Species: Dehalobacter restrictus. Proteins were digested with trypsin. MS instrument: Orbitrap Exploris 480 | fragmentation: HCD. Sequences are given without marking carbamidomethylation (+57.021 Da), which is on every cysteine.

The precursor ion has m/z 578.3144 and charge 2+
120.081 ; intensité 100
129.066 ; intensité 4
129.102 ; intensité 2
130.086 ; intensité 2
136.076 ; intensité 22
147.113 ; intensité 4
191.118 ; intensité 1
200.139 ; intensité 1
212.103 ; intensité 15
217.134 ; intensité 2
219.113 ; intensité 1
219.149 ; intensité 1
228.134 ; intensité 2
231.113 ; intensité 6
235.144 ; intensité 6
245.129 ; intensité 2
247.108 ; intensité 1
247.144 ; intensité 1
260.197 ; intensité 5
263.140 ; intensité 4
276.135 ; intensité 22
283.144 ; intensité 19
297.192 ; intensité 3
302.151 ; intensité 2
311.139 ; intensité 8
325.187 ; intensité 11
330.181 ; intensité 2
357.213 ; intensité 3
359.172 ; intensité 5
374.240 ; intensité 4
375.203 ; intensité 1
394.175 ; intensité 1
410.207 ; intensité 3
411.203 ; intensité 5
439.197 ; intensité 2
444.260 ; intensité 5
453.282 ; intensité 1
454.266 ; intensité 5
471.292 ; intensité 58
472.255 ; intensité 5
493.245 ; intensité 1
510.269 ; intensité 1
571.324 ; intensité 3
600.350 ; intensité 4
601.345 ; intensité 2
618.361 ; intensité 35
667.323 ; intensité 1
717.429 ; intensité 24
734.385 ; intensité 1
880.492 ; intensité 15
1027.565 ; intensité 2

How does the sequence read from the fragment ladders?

A neutral mass of 1154.614 Da follows from the precursor at m/z 578.3144 with charge 2+.

y series, read from the C-terminus, starting from water plus a proton (19.018):
y1 147.113: +128.095 = K
y2 260.197: +113.084 = L/I
y3 374.240: +114.043 = N
y4 471.292: +97.052 = P
y5 618.361: +147.069 = F
y6 717.429: +99.068 = V
y7 880.492: +163.063 = Y
y8 1027.565: +147.073 = F
Subtracting the last y ion from MH+: 128.06 = maybe Q, or A + G; order not shown

b ions: N-terminus first, starting mass one proton (1.007):
b 129.066: +128.059 = maybe Q, or A + G; order not shown
b 276.135: +147.069 = F
b 439.197: +163.062 = Y

Together the steps give [gap 128.059]FYVFPNLK, with each open stretch written as its mass. Mass does not tell L from I, so L stands for either.

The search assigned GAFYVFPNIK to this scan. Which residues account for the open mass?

- GA: calculated 128.059, observed 128.059
Whole peptide: calculated 1154.612 Da, measured 1154.614.

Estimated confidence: 99%
Peak annotations: 120.081 (Imm-F), 471.292 (y4), 618.361 (y5), 717.429 (y6), 136.076 (Imm-Y), 276.135 (b3), 283.144 (FY-CO internal), 880.492 (y7), 212.103 (PN internal), 325.187 (PNI internal), 311.139 (FY internal), 235.144 (YV-CO internal), 359.172 (FPN internal), 260.197 (y2), 454.266 (y4-NH3), 411.203 (a4), 472.255 (FPNI internal), 129.066 (b2), 374.240 (y3), 147.113 (y1), 263.140 (YV internal), 357.213 (y3-NH3), 410.207 (FYV internal), 129.102 (y1-H2O), 439.197 (b4), 245.129 (FP internal), 130.086 (y1-NH3), 1027.565 (y8), 228.134 (NI internal), 217.134 (FP-CO internal), 219.149 (VF-CO internal), 200.139 (NI-CO internal), 453.282 (y4-H2O), 191.118 (AF-CO internal), 667.323 (b6-H2O), 247.144 (VF internal), 219.113 (AF internal)